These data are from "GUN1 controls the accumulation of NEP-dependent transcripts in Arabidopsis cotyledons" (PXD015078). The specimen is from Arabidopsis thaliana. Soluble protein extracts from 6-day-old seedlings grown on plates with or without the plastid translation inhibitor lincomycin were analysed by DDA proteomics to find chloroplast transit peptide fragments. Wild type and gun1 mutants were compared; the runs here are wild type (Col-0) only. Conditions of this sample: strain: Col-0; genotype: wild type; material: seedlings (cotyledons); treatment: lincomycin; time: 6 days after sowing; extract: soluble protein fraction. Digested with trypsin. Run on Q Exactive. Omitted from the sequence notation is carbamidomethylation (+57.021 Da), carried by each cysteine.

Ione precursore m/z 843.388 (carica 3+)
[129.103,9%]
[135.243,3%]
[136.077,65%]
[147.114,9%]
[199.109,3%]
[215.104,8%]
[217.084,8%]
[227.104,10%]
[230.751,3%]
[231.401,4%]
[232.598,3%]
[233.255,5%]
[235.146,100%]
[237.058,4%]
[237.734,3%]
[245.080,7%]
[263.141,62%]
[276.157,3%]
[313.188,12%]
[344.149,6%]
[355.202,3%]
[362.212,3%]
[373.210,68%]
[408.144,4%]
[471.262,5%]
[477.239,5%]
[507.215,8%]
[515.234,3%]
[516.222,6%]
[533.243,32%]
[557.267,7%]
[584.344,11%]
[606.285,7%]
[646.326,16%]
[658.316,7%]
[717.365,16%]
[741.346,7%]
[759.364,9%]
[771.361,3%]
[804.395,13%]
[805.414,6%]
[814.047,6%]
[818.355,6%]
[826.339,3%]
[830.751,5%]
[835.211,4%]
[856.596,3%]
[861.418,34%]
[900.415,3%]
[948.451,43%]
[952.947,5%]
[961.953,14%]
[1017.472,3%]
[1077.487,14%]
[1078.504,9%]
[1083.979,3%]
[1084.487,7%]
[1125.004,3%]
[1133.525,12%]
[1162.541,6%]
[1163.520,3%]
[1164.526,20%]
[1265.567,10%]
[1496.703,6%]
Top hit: YVVDEPSKDETTSESGSALCPEK (0.99)
Molecular formula: C105H166N26O44S
Share of listed intensity explained: 82%
Bond coverage: 17 of 22
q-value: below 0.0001
Order not shown by the fragments: Y1-V2, P6-E10
Assigned peaks: y(1)-H2O (129.103); Imm-Y (136.077); y(1) (147.114); internal EP-CO (199.109); internal VD (215.104); internal SE (217.084); internal EP (227.104); a(2) (235.146); internal DE (245.080); b(2) (263.141); y(2) (276.157); internal PSK (313.188); internal VDE (344.149); y(3)-H2O (355.202); b(3) (362.212); y(3) (373.210); b(4) (477.239); y(4)-H2O (515.234); y(4)-NH3 (516.222); y(4) (533.243); b(5) (606.285); y(5) (646.326); y(6) (717.365); y(7) (804.395); y(8) (861.418); y(9) (948.451); y(18)-H2O++ (952.947); y(18)++ (961.953); y(19)-H2O++ (1017.472); y(10) (1077.487); y(20)++ (1083.979); y(20)++ isotope (1084.487); y(21)-NH3++ (1125.004); y(21)++ (1133.525); b(10) (1162.541); y(11) (1164.526); y(12) (1265.567)